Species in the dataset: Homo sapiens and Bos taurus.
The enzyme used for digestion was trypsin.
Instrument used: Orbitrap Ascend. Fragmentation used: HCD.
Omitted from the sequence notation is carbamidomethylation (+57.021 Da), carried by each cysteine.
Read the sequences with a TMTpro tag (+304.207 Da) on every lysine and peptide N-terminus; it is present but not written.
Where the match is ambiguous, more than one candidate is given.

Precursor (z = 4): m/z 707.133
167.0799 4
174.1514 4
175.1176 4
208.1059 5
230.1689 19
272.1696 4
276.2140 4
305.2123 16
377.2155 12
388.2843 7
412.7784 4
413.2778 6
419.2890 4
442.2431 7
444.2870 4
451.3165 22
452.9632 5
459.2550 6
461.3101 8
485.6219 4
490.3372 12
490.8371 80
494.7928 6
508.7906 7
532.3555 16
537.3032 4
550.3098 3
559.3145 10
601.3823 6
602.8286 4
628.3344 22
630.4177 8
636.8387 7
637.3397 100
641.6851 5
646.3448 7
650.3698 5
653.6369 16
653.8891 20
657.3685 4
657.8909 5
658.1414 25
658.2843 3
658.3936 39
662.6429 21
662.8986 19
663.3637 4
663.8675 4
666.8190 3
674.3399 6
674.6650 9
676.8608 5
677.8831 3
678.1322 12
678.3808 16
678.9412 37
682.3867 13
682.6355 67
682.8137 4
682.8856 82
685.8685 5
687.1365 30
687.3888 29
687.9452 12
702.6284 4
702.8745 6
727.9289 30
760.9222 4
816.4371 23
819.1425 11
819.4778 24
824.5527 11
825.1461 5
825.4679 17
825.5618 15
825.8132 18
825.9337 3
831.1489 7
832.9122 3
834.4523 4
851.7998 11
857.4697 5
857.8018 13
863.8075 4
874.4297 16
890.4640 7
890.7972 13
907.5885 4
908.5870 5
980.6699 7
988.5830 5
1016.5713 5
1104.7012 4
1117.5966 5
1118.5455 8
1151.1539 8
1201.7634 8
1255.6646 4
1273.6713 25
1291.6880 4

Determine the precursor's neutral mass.
Computed: 2824.503 Da. Method: (m/z − 1.00728) × 4.

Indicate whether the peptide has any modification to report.
Yes. Modification(s): phosphorylation on S10 and phosphorylation on T14.

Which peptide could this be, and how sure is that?
RPGNSTVTSS(ph)PPVT(ph)PKK
Estimated probability: 98%
Next best: n/a

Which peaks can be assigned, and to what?
451.3165: y1, 980.6699: y3, 490.8371: y3^2, 727.9289: y7^2, 485.6219: y7^3, 461.3101: b1, 459.2550: b6^2, 1016.5713: b7, 508.7906: b7^2, 559.3145: b8^2, 602.8286: b9^2, 832.9122: b13^2, 532.3555: y4-98^2, 630.4177: y6-98^2, 678.9412: y7-98^2, 550.3098: b8-18^2, 1273.6713: b10-98, 637.3397: b10-98^2, 685.8685: b11-98^2, 874.4297: b14-98^2, 988.5830: a7, 682.6355: precursor-98^4, 702.6284: precursor-18^4, 702.8745: precursor-17^4, 305.2123: cleaved tag, 682.8856: precursor-98^4 13C

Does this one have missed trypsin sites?
The count is 1, after K16.

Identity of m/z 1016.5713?
Ion: b7. m/z: 1016.5713. Corresponds to the first 7 residues (RPGNSTV), charge 1+.

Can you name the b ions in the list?
b1, b6, b7, b8, b9 and b13.